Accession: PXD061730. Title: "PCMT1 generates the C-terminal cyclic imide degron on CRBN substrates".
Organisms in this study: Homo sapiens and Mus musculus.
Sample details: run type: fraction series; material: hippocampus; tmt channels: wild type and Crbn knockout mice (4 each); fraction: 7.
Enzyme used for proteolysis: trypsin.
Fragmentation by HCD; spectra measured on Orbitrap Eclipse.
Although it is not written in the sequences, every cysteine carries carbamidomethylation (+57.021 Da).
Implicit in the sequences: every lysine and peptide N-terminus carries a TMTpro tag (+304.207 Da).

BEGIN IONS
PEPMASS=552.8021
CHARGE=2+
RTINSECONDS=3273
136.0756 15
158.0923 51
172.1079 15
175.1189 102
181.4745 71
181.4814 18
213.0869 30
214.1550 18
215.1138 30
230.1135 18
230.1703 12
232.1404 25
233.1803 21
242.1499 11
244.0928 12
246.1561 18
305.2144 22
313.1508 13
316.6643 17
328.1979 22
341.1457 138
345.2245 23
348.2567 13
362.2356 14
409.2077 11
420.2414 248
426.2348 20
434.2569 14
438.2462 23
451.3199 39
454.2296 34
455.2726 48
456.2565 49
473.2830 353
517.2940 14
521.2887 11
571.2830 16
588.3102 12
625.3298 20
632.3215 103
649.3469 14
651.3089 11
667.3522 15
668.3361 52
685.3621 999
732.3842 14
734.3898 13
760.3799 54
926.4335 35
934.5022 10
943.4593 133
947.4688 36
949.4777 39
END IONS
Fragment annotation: 685.3621 = y6, 473.2830 = y4, 420.2414 = b1, 341.1457 = PDQ internal, 632.3215 = b3, 175.1189 = y1, 760.3799 = b4, 668.3361 = y6-NH3, 158.0923 = y1-NH3, 456.2565 = y4-NH3, 455.2726 = y4-H2O, 454.2296 = PDQL internal, 215.1138 = y2-NH3, 213.0869 = PD internal, 232.1404 = y2, 345.2245 = y3, 305.2144 = cleaved tag, 328.1979 = y3-NH3, 214.1550 = QL-CO internal, 571.2830 = y5-NH3, 667.3522 = y6-H2O, 517.2940 = b2, 732.3842 = a4, 244.0928 = DQ internal, 588.3102 = y5, 242.1499 = QL internal
Possible peptides: {"DPDQLGR": "firm, 99%"}
Mods: only the fixed ones
Elemental formula: C40[13C]7H78N12[15N]2O16
Monoisotopic mass: 1103.5896 Da
Mass error: +0.1 ppm
Matched intensity: 79%
Backbone bonds with an ion: 6 of 6
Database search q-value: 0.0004
Source protein: Dual specificity protein phosphatase 15 (Dusp15, Q8R4V2)
Location: 22-28
Precursor neutral mass: 1103.590 Da
Order taken from the database: none